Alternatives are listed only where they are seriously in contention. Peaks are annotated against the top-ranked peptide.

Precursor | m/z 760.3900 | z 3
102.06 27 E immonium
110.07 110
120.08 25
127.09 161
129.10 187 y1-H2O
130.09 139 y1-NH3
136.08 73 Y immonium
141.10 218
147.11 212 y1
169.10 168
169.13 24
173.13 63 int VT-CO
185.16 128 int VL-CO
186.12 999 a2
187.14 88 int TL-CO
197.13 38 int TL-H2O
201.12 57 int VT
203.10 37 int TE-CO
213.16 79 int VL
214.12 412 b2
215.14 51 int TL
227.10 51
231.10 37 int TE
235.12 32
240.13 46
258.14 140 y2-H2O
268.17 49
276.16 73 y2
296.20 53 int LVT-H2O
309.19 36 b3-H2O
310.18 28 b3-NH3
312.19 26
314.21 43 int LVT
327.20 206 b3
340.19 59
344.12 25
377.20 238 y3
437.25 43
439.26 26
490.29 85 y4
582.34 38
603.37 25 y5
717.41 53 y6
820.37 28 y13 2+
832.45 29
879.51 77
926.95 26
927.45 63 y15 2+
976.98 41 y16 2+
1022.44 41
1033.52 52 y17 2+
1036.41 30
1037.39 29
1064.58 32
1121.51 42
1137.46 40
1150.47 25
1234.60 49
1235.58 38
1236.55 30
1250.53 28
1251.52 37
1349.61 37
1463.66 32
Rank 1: NVLVTLYERDEDN(+0.98)NLLTEK
Confidence in the match: high
PTMs: deamidation on N13 | Chemical formula: C98H159N25O37 | Precursor error: +6.7 ppm | Explained intensity: 69% | Cleavages seen: 10 of 18

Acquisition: The material is from Homo sapiens. Sample details: strain: HUVEC (primary human umbilical vein endothelial cells); treatment: untreated; method: shotgun LC-MS/MS, Q Exactive. Peptides were produced with trypsin as the protease. Spectra were acquired by HCD fragmentation.